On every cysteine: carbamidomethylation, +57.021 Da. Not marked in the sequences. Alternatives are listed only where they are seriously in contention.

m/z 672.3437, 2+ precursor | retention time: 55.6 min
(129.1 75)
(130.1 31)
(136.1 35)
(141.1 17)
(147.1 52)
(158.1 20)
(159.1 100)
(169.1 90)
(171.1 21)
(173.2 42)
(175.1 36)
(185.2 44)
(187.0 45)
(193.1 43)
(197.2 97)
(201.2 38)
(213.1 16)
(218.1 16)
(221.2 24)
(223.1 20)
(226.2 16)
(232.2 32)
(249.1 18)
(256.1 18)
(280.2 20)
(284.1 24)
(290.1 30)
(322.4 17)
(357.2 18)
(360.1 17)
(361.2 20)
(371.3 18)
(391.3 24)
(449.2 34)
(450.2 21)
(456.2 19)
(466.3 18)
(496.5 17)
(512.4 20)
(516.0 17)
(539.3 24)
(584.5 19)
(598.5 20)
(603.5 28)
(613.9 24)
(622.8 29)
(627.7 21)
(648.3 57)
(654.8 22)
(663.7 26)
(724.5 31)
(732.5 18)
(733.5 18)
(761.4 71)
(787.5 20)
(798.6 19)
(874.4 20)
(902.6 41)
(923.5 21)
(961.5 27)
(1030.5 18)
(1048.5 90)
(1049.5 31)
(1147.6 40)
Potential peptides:
- VPVSSLLGDDEGR (0.99)
Elemental formula: C56H94N16O22; Theoretical neutral mass: 1342.6729 Da; Precursor error: -0.0 ppm; From protein: Acyl-CoA dehydrogenase FadE3 (fadE3, I7FI16); Taxon: Mycolicibacterium smegmatis; Measured neutral mass: 1342.673 Da; Order not fixed by the main ion series: G8-D10
Assigned peaks:
(129.1 75) "unassigned"
(130.1 31) "unassigned"
(136.1 35) "unassigned"
(141.1 17) "unassigned"
(147.1 52) "unassigned"
(158.1 20) "y1-NH3"
(159.1 100) "unassigned"
(169.1 90) "a2"
(171.1 21) "unassigned"
(173.2 42) "unassigned"
(175.1 36) "y1"
(185.2 44) "unassigned"
(187.0 45) "unassigned"
(193.1 43) "unassigned"
(197.2 97) "b2"
(201.2 38) "unassigned"
(213.1 16) "unassigned"
(218.1 16) "unassigned"
(221.2 24) "unassigned"
(223.1 20) "unassigned"
(226.2 16) "unassigned"
(232.2 32) "y2"
(249.1 18) "unassigned"
(256.1 18) "unassigned"
(280.2 20) "unassigned"
(284.1 24) "unassigned"
(290.1 30) "unassigned"
(322.4 17) "unassigned"
(357.2 18) "unassigned"
(360.1 17) "unassigned"
(361.2 20) "y3"
(371.3 18) "unassigned"
(391.3 24) "unassigned"
(449.2 34) "unassigned"
(450.2 21) "unassigned"
(456.2 19) "unassigned"
(466.3 18) "unassigned"
(496.5 17) "unassigned"
(512.4 20) "unassigned"
(516.0 17) "unassigned"
(539.3 24) "unassigned"
(584.5 19) "unassigned"
(598.5 20) "unassigned"
(603.5 28) "unassigned"
(613.9 24) "unassigned"
(622.8 29) "y12++"
(627.7 21) "unassigned"
(648.3 57) "y6"
(654.8 22) "unassigned"
(663.7 26) "precursor-H2O++"
(724.5 31) "unassigned"
(732.5 18) "unassigned"
(733.5 18) "unassigned"
(761.4 71) "y7"
(787.5 20) "unassigned"
(798.6 19) "unassigned"
(874.4 20) "y8"
(902.6 41) "unassigned"
(923.5 21) "unassigned"
(961.5 27) "y9"
(1030.5 18) "y10-H2O"
(1048.5 90) "y10"
(1049.5 31) "y10 isotope"
(1147.6 40) "y11"

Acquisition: Source species: Mycolicibacterium smegmatis. The sample: material: whole cells; medium: Middlebrook 7H9; time: mid-exponential phase (OD600 0.8); genotype: nagA deletion mutant. Proteins were subjected to digestion with trypsin. The peptides were measured on Orbitrap Fusion. The fragment scans are low resolution (about ±0.5 m/z).